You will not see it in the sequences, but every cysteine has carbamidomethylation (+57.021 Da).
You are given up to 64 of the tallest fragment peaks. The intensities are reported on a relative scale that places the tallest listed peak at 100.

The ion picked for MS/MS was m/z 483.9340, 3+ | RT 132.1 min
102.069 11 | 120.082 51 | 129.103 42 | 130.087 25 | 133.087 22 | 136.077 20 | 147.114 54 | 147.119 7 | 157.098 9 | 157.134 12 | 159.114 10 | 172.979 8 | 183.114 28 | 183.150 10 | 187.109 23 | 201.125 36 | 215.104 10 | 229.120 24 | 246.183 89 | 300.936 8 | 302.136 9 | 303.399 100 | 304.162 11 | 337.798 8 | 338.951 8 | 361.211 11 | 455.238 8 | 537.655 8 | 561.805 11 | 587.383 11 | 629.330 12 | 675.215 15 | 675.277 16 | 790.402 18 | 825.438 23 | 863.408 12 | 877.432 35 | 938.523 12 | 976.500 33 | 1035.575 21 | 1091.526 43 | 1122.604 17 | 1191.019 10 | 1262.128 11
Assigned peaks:
| m/z | ion |
|---|---|
| 246.183 | y2+ |
| 147.114 | y1+ |
| 129.103 | y1-H2O+ |
| 201.125 | a2+ |
| 976.500 | b9+ |
| 130.087 | y1-NH3+ |
| 229.120 | b2+ |
| 825.438 | y7+ |
| 1035.575 | y9+ |
| 1122.604 | y10+ |
| 863.408 | b8+ |
| 938.523 | y8+ |
| 561.805 | y10++ |
| 587.383 | y5+ |
| 361.211 | y3+ |
| 302.136 | internal DVS |
Best hit: LDVSPISEIIDVK and a sodium ion in place of a proton (+21.982 Da), position not fixed by the fragments (confidence 90%)
From protein: LD07532p (wal, Q7KLW5)
Residues: 136-148
Observed mass: 1448.780 Da

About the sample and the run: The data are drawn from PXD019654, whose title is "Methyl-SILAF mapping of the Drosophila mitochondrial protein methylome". Organism(s): Drosophila melanogaster. Proteins were subjected to digestion with trypsin. Precursors were fragmented using HCD.